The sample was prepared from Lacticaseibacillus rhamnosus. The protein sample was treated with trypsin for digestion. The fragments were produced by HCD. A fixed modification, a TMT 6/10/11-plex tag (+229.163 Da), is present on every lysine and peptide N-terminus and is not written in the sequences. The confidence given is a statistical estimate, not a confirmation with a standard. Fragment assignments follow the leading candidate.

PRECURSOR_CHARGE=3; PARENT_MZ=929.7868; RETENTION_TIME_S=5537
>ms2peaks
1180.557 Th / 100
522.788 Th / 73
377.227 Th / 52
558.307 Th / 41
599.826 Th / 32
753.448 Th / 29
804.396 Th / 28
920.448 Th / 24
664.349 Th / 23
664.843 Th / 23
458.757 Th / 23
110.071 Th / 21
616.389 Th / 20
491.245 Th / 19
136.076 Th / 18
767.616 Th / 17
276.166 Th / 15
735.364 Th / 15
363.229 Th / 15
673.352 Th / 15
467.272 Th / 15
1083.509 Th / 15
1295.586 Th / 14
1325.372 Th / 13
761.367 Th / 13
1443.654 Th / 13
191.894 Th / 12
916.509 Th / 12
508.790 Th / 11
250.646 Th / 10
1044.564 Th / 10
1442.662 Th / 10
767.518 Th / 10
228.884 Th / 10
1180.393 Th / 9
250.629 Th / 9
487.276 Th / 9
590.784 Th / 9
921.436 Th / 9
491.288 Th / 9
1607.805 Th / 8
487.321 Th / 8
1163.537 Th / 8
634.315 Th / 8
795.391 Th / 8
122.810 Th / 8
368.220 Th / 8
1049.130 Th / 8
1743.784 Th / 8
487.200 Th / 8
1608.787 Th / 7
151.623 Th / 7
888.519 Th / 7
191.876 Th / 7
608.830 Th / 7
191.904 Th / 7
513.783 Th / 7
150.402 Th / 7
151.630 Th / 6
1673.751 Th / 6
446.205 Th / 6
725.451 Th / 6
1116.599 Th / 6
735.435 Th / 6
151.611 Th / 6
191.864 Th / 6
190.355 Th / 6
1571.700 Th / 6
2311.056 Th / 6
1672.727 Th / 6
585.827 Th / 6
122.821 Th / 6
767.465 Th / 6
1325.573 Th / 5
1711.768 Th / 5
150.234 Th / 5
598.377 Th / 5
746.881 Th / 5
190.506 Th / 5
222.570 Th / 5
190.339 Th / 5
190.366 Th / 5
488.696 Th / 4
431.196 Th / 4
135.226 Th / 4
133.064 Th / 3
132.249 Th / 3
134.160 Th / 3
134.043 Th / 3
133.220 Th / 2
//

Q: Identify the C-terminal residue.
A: Arginine, symbol R.

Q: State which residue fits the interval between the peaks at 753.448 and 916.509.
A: Peak-to-peak difference 163.061; matches tyrosine (Y), residue mass 163.063.

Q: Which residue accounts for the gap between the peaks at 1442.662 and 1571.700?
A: The separation is 129.038, consistent with glutamate (E) at residue mass 129.043.

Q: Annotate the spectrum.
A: {"276.166": "y2 +TR", "634.315": "y6", "735.364": "y7 +T", "920.448": "y9 +GQ", "1083.509": "y10 +Y", "1180.557": "y11 +P", "590.784": "y11(2+)", "1295.586": "y12 +D", "1442.662": "y13 +F", "1571.700": "y14 +E", "1743.784": "y16 +AT", "616.389": "b4", "753.448": "b5 +H", "377.227": "b5(2+)", "916.509": "b6 +Y", "458.757": "b6(2+)", "1044.564": "b7 +Q", "522.788": "b7(2+)", "558.307": "b8(2+) +A", "608.830": "b9(2+) +T", "673.352": "b10(2+) +E", "746.881": "b11(2+) +F", "1607.805": "b12 +D", "804.396": "b12(2+)", "1163.537": "y11-NH3", "598.377": "b4-H2O", "735.435": "b5-H2O", "368.220": "b5-H2O(2+)", "513.783": "b7-H2O(2+)", "599.826": "b9-H2O(2+)", "664.349": "b10-H2O(2+)", "664.843": "b10-NH3(2+)", "795.391": "b12-H2O(2+)", "725.451": "a5", "888.519": "a6", "446.205": "internal PYGQ", "110.071": "immonium H", "136.076": "immonium Y", "1443.654": "y13 13C"}

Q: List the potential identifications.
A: VLSSHYQATEFDPYGQTGTAETR (0.99)